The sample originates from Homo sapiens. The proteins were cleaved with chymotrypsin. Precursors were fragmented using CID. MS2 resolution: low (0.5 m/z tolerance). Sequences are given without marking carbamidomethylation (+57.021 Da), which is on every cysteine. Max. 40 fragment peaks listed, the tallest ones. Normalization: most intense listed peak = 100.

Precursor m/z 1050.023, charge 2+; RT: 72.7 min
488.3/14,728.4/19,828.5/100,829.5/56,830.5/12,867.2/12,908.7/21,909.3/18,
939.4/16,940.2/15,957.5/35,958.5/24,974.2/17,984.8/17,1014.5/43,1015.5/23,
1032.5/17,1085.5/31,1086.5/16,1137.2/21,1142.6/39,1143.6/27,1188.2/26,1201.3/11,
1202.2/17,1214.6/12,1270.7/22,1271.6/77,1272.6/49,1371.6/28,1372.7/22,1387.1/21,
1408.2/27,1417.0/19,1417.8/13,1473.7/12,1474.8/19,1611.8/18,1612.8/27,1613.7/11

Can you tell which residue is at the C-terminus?
Leucine or isoleucine, symbol L/I.

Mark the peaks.
- y(4), 488.3
- y(7) +PSR, 828.5
- y(10) +AGE, 1085.5
- y(11) +G, 1142.6
- y(13) +GA, 1270.7
- y(14) +T, 1371.6
- y(17) +AAV, 1612.8
- b(7), 728.4
- b(14), 1271.6
- b(17) +PSR, 1611.8
- y(8) or b(10), 957.5
- y(9) or b(11), 1014.5
- y(10) M+1, 1086.5
- y(11) M+1, 1143.6
- b(14) M+1, 1272.6
- y(14) M+1, 1372.7
- y(17) M+1, 1613.7

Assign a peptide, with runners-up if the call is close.
CVQVAAVTGAGAGEPSRPVCL
Conf.: 99%